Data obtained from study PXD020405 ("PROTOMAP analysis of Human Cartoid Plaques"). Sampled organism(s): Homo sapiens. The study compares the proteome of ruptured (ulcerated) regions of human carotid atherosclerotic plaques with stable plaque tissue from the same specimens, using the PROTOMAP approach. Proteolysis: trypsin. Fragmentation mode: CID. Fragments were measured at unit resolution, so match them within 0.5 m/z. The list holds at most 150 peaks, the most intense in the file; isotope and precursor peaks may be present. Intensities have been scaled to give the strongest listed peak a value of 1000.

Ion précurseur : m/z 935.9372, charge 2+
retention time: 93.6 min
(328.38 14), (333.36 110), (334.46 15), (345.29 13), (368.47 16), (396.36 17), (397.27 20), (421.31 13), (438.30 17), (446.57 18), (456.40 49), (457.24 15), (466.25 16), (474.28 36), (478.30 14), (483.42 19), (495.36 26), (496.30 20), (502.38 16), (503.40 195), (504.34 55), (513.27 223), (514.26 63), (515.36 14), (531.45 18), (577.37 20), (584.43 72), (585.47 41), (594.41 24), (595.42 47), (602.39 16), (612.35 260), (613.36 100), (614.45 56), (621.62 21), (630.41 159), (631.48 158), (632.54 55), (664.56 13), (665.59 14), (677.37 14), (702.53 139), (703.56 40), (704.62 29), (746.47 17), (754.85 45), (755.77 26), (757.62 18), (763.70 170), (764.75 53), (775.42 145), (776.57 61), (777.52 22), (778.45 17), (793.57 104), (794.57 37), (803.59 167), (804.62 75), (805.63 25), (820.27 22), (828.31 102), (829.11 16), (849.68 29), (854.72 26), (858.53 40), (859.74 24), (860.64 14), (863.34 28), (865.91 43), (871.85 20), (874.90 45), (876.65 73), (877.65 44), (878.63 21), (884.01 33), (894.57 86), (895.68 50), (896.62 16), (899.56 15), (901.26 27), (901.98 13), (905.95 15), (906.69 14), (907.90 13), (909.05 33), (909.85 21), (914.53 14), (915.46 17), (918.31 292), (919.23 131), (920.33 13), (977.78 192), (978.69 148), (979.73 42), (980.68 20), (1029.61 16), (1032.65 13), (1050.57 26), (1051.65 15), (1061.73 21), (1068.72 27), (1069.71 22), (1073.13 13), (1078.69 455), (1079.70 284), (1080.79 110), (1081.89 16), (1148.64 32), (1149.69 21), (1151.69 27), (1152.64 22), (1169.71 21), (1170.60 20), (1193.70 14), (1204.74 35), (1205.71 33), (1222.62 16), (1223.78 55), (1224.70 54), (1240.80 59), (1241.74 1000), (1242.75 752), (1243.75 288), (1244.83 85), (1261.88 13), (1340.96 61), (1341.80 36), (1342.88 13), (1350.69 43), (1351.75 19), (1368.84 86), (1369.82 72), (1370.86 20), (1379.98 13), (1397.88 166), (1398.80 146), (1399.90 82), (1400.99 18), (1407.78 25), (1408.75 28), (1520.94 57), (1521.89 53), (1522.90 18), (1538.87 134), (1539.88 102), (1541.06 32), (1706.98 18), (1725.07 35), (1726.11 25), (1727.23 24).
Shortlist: {"ESEQGVYTC(pam)TAQGIWK": "fairly high"}
Molecular formula: C81H123N21O28S | Precursor mass error: +1.7 ppm | Bonds covered: 11 of 15 | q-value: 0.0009 | Order taken from the database: E1-S2, G5-V6, G13-I14, W15-K16
Marked peaks: 333.36 y(2); 456.40 b(4)-H2O; 474.28 b(4); 503.40 y(4); 504.34 y(4) isotope; 513.27 b(5)-H2O; 612.35 b(6)-H2O; 630.41 b(6); 631.48 y(5); 632.54 y(5) isotope; 702.53 y(6); 703.56 y(6) isotope; 763.70 y(13)^2+; 775.42 b(7)-H2O; 793.57 b(7); 794.57 b(7) isotope; 803.59 y(7); 804.62 y(7) isotope; 828.31 y(14)^2+; 894.57 b(8); 895.68 b(8) isotope; 977.78 y(8); 978.69 y(8) isotope; 1050.57 b(9)-H2O; 1051.65 b(9)-H2O isotope; 1061.73 y(9)-NH3; 1068.72 b(9); 1069.71 b(9) isotope; 1078.69 y(9); 1079.70 y(9) isotope; 1151.69 b(10)-H2O; 1169.71 b(10); 1240.80 b(11); 1241.74 y(10); 1242.75 y(10) isotope; 1350.69 b(12)-H2O; 1368.84 b(12); 1369.82 b(12) isotope; 1397.88 y(12); 1398.80 y(12) isotope; 1407.78 b(13)-H2O; 1408.75 b(13)-NH3; 1538.87 b(14); 1539.88 b(14) isotope